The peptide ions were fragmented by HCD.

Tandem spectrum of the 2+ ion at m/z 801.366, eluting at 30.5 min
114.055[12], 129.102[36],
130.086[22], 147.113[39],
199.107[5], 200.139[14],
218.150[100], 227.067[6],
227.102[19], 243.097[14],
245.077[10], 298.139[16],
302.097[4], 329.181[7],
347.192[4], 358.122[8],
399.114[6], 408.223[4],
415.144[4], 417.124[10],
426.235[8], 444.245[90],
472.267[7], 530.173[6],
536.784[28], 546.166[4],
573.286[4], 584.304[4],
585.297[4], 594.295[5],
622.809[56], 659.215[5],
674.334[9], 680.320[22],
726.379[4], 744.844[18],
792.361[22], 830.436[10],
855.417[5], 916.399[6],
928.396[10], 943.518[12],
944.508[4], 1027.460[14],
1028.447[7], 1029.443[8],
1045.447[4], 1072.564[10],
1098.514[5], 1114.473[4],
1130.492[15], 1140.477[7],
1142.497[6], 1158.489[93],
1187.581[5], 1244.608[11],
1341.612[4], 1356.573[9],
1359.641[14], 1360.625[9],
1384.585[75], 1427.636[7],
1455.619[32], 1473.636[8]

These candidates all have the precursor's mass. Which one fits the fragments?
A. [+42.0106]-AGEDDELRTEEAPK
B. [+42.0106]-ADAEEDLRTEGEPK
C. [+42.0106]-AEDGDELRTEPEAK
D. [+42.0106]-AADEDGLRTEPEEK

C - [+42.0106]-AEDGDELRTEPEAK. Matches among the b and y ions: 20 for A, 4 for B, 29 for C and 4 for D.

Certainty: 99%
Annotated peaks:
y2: 218.15
b10: 1158.49
y4: 444.25
b12: 1384.59
y11++: 622.81
y1: 147.11
y1-H2O: 129.10
b13: 1455.62
y9++: 536.78
parent-H2O++: 792.36
y12++: 680.32
y1-NH3: 130.09
int(EP): 227.10
y13++: 744.84
int(PEA): 298.14
a10: 1130.49
y12: 1359.64
b2: 243.10
y2-H2O: 200.14
y8: 943.52
b1: 114.06
y11: 1244.61
b8: 928.40
int(ED): 245.08
int(EDGD): 417.12
y7: 830.44
y9: 1072.56
y6: 674.33
b9: 1029.44
y4-H2O: 426.24
b3: 358.12
y3-H2O: 329.18
b10-H2O: 1140.48
y8++: 472.27
int(ED-H2O): 227.07
b5: 530.17
b6: 659.22
y10: 1187.58
int(EP-CO): 199.11
y10++: 594.30
y5: 573.29
y10-H2O++: 585.30
y3: 347.19
int(EDG): 302.10
b4: 415.14
y12-H2O: 1341.61